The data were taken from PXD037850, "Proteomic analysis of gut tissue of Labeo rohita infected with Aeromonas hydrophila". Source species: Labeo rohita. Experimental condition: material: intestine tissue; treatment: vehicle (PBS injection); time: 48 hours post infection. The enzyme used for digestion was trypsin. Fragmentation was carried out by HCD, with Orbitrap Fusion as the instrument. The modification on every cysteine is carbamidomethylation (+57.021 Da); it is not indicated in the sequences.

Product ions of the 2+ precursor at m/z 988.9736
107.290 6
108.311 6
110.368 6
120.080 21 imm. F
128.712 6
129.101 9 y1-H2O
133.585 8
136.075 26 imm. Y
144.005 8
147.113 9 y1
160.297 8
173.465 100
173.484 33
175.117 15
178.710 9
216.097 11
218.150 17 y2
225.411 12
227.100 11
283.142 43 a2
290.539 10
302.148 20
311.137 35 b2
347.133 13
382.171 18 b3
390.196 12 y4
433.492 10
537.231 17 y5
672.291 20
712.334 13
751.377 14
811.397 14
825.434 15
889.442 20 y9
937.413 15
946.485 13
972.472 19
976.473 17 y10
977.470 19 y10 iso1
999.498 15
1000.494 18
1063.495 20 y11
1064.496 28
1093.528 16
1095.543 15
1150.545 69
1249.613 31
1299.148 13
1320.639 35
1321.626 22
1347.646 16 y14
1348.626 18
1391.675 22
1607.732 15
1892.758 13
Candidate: YFATFGNLSSPAAIM(+15.99)GN(+0.98)AK
Certainty: 0.95
Alternatives: nothing close
Modifications: oxidation on M15 and deamidation on N17 | Monoisotopic mass: 1975.9350 Da | Mass error: -1.2 ppm | Matched intensity: 29% | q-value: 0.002 | Protein match: Hemoglobin subunit beta-like protein (ROHU_017594, A0A498MT06) | Order taken from the database: Y1-F2, T4-F5, G6-L8, P11-I14, G16-N17